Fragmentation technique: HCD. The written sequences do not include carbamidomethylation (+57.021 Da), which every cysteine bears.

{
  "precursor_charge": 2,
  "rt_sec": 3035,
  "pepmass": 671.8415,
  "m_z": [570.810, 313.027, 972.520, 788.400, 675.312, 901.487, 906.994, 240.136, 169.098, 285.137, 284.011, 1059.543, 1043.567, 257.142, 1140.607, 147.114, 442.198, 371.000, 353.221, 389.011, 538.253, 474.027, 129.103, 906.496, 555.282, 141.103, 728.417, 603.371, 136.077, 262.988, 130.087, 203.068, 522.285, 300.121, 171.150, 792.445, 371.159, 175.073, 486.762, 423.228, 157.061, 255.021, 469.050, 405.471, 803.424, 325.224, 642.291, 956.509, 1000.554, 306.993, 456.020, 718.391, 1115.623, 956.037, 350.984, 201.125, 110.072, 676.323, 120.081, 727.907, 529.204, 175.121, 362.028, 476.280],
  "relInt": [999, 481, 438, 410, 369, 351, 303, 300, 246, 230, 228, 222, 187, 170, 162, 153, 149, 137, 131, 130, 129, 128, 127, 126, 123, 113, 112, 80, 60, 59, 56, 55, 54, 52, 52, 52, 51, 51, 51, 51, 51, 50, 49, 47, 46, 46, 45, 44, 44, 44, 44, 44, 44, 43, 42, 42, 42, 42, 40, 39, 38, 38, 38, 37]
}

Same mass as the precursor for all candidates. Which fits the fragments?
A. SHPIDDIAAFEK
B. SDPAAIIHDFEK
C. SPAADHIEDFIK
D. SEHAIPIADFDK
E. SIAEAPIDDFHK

Select B (SDPAAIIHDFEK). Matched b and y ions per candidate: 2 for A, 17 for B, 4 for C, 2 for D and 2 for E.

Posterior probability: 0.99
Fragment assignments:
immonium H 110.072
immonium F 120.081
y1-H2O+ 129.103
y1-NH3+ 130.087
int(PA-CO) 141.103
y1+ 147.114
int(PA) 169.098
a2+ 175.073
b2+ 203.068
int(PAA) 240.136
b3+ 300.121
int(PAAI) 353.221
b4+ 371.159
y3+ 423.228
b5+ 442.198
y8++ 486.762
y9++ 522.285
int(HDFE) 529.204
y4+ 538.253
b6+ 555.282
y10++ 570.810
y5+ 675.312
y6+ 788.400
y7+ 901.487
y8+ 972.520
y9+ 1043.567
y10+ 1140.607